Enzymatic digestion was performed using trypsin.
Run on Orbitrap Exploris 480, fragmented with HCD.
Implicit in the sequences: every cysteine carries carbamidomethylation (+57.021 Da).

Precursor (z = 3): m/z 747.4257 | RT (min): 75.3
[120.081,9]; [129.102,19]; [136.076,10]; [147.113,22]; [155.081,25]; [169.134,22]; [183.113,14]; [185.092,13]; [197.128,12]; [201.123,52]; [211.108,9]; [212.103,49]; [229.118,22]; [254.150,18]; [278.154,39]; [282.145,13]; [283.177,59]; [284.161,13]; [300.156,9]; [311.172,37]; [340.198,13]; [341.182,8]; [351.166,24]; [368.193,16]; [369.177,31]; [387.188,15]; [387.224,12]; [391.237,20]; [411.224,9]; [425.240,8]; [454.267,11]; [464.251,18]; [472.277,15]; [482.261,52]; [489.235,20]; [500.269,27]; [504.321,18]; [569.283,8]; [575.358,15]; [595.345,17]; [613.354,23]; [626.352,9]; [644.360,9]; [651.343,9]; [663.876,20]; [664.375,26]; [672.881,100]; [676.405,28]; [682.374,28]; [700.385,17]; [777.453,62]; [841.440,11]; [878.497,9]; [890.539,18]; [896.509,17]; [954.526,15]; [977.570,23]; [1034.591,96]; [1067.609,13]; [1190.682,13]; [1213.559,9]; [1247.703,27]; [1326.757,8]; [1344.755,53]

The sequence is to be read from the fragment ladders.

Precursor (3+) at m/z 747.4257: neutral mass 2239.255 Da.

y ladder, starting at 19.018 for water plus a proton, read from the C-terminus:
y1 147.113: +128.095 = K
y2 278.154: +131.041 = M
y3 391.237: +113.083 = L/I
y4 504.321: +113.084 = L/I
y5 575.358: +71.037 = A
y6 676.405: +101.047 = T
y7 777.453: +101.048 = T
y8 890.539: +113.086 = L/I
y9 977.570: +87.031 = S
y10 1034.591: +57.021 = G
y(n) 1190.682: +156.091 = perhaps R, or G + V (order unknown)
y(n) 1247.703: +57.021 = G
y(n) 1344.755: +97.052 = P
Last y -> MH+ (whole peptide): 895.51 = an unassigned stretch

The b-ion series, read from the N-terminus, with a start of 1.007 (one proton):
b2 229.118: +228.111 = perhaps D + L/I, or E + V, or M + P (order unknown)
b3 300.156: +71.038 = A
b4 387.188: +87.032 = S
b5 500.269: +113.081 = L/I
b6 613.354: +113.085 = L/I
b7 700.385: +87.031 = S
b9 896.509: +196.124 = perhaps P + V (order unknown)

Result: [228.111 Da]ASLLS[196.124 Da]PG[156.091 Da]GSLTTALLMK, incomplete where a mass is shown. Any L could be I.

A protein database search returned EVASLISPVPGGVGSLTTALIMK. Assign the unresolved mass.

- EV: calculated 228.111, observed 228.111
- PV: calculated 196.121, observed 196.124
- GV: calculated 156.090, observed 156.091
Total: 2239.250 Da calculated, 2239.255 Da from the precursor.

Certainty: 99%
Peak assignments: 129.102 (y1-H2O), 147.113 (y1), 155.081 (int. PG), 169.134 (int. PV-CO), 185.092 (int. SP), 197.128 (int. PV), 201.123 (a2), 211.108 (b2-H2O), 212.103 (int. PGG), 229.118 (b2), 254.150 (int. VPG), 278.154 (y2), 282.145 (b3-H2O), 284.161 (int. SPV), 300.156 (b3), 311.172 (int. VPGG), 368.193 (int. PGGVG), 369.177 (b4-H2O), 387.188 (b4), 387.224 (int. LTTA), 391.237 (y3), 472.277 (a5), 482.261 (b5-H2O), 500.269 (b5), 504.321 (y4), 575.358 (y5), 595.345 (b6-H2O), 613.354 (b6), 663.876 (y14-H2O^2), 664.375 (y14-H2O^2 iso1), 672.881 (y14^2), 676.405 (y6), 682.374 (b7-H2O), 700.385 (b7), 777.453 (y7), 878.497 (b9-H2O), 890.539 (y8), 896.509 (b9), 977.570 (y9), 1034.591 (y10), 1190.682 (y12), 1247.703 (y13), 1344.755 (y14)